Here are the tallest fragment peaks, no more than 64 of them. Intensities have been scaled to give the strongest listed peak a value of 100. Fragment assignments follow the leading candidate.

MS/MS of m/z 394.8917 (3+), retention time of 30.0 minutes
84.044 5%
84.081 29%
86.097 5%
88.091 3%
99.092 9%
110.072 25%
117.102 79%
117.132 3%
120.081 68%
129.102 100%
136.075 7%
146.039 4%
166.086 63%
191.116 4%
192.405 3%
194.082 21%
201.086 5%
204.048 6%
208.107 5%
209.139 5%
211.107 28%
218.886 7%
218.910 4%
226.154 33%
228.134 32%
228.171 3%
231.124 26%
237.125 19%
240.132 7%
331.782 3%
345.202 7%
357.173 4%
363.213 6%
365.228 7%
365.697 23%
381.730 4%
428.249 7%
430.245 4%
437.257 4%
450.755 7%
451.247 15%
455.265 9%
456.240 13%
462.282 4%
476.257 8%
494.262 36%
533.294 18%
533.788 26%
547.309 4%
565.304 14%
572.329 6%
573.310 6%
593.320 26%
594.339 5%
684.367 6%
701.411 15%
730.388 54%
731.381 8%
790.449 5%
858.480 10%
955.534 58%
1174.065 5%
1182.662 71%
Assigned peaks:
* 166.086 = y1 +F
* 237.125 = y2 +A
* 494.262 = y4 +KE
* 730.388 = y6 +HV
* 365.697 = y6²⁺
* 858.480 = y7 +K
* 955.534 = y8 +P
* 228.134 = b2 +VQ
* 533.294 = y9-H2O²⁺
* 533.788 = y9-NH3²⁺
* 211.107 = b2-NH3
* 572.329 = b5-H2O
* 573.310 = b5-NH3
* 1182.662 = p
* 201.086 = internal-EA
* 226.154 = internal-PK
* 228.171 = internal-VK
* 363.213 = internal-PKH
* 365.228 = internal-KHV
* 428.249 = internal-VKEA
* 462.282 = internal-PKHV
* 84.044 = immonium E-H2O
* 84.081 = immonium K-NH3
* 110.072 = immonium H
* 120.081 = immonium F
Call: VQPKHVKEAF (secure)
Modifications: none; Chemical formula: C55H87N15O14; Monoisotopic mass: 1181.6557 Da; Precursor error: -2.0 ppm; Intensity explained: 58%; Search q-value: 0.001; Protein: DNA replication licensing factor MCM6 (MCM6, Q14566); Position in protein: 640-649; Protein's organism: Homo sapiens; Residues whose order the peaks leave open: V1-Q2, H5-V6, K7-E8

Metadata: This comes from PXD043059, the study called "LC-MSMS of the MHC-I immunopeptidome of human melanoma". The sample under study is from Homo sapiens. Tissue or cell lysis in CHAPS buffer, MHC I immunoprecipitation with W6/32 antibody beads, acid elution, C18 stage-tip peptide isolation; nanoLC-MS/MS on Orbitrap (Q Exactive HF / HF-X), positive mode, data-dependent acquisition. Recorded for this sample: extract: MHC class I immunoprecipitated peptides. Undigested sample; no protease applied.